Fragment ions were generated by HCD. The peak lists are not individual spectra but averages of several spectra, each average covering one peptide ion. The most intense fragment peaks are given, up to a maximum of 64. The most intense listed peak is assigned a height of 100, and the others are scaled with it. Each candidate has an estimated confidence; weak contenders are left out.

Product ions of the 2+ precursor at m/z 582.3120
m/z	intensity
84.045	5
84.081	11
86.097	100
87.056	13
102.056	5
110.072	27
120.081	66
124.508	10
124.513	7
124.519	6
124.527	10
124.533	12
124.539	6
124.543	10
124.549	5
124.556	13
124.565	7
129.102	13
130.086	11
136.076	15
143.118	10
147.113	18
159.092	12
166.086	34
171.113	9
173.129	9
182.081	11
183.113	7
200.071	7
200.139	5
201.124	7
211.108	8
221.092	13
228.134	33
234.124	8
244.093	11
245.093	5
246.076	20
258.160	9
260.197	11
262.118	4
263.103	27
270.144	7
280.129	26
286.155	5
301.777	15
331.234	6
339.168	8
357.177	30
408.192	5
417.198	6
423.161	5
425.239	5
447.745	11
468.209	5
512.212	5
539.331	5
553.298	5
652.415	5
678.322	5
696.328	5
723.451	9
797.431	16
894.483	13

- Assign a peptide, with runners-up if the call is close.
    ESSHALAHALK (0.99)

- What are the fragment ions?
  - imm(E-H2O), 84.045
- imm(K-NH3), 84.081
- imm(L/I), 86.097
- a_1, 102.056
- imm(H), 110.072
- y_1-H2O, 129.102
- y_1-NH3, 130.086
- y_1, 147.113
- y_2, 260.197
- y_3, 331.234
- b_8-H2O^2, 408.192
- b_8^2, 417.198
- b_4-H2O, 423.161
- b_5, 512.212
- y_5, 539.331
- y_6, 652.415
- b_7-H2O, 678.322
- b_7, 696.328
- y_7, 723.451

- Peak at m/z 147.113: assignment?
  mz=147.113; ion=y_1; description=the last residue (K), charge 1+

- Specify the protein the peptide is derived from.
  Tryptophan synthase beta chain (trpB, P0A879), residues 350 to 360.